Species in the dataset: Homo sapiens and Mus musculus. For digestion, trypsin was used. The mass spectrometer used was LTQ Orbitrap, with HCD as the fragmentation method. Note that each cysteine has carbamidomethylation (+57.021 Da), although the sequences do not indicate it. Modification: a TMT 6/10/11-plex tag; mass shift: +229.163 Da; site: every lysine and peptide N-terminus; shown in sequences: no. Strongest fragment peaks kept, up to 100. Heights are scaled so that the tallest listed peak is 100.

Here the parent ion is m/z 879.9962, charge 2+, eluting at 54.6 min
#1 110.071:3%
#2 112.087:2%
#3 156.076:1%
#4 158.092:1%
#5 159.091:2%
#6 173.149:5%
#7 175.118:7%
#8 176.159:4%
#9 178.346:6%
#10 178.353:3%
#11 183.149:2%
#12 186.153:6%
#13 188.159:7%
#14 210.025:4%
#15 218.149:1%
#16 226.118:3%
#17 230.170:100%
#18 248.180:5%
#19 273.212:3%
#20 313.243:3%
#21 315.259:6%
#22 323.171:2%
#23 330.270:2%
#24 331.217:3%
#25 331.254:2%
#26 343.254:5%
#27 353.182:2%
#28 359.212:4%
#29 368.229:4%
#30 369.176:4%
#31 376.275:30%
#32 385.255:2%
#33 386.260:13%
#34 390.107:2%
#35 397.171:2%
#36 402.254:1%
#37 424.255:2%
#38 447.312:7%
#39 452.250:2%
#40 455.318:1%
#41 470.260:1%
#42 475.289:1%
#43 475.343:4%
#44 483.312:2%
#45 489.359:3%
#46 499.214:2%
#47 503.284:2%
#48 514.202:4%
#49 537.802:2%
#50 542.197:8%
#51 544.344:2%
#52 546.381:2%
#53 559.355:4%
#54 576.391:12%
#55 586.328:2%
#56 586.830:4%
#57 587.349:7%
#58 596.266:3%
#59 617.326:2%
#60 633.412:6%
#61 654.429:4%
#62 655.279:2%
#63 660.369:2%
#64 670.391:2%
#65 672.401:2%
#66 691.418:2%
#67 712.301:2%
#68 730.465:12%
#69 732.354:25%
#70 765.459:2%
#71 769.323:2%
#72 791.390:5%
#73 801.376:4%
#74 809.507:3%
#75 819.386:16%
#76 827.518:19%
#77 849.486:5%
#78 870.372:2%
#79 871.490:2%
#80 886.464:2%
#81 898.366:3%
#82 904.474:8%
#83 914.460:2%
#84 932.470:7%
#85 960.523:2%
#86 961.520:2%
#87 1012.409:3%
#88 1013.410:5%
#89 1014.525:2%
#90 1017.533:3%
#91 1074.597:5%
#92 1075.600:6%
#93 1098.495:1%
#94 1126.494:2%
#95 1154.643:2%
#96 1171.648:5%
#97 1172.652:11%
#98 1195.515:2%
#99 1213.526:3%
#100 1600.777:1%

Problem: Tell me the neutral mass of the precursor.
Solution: Applying (m/z − 1.00728) × 2 yields 1757.978 Da.

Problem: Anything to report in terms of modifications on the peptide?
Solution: No, none to report.

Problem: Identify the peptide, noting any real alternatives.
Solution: LCNDSLPPGTVK
Posterior probability: 99%

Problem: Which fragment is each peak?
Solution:
m/z 376.275: y1
m/z 475.343: y2
m/z 576.391: y3
m/z 633.412: y4
m/z 730.465: y5
m/z 827.518: y6
m/z 343.254: b1
m/z 503.284: b2
m/z 617.326: b3
m/z 732.354: b4
m/z 819.386: b5
m/z 932.470: b6
m/z 809.507: y6-18
m/z 801.376: b5-18
m/z 914.460: b6-18
m/z 315.259: a1
m/z 475.289: a2
m/z 791.390: a5
m/z 904.474: a6
m/z 353.182: internal PPGT
m/z 390.107: internal CND
m/z 452.250: internal PPGTV
m/z 230.170: intact tag

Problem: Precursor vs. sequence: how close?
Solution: Error +1.5 ppm vs. calculated m/z 879.9949.

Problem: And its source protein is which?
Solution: Exportin-6 (XPO6, Q96QU8, Homo sapiens), residues 1113 to 1124 (not unique: other genes encoding it, 1).

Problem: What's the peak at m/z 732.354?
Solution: The peak at m/z 732.354 is the ion b4, which here means the first 4 residues (LCND), charge 1+.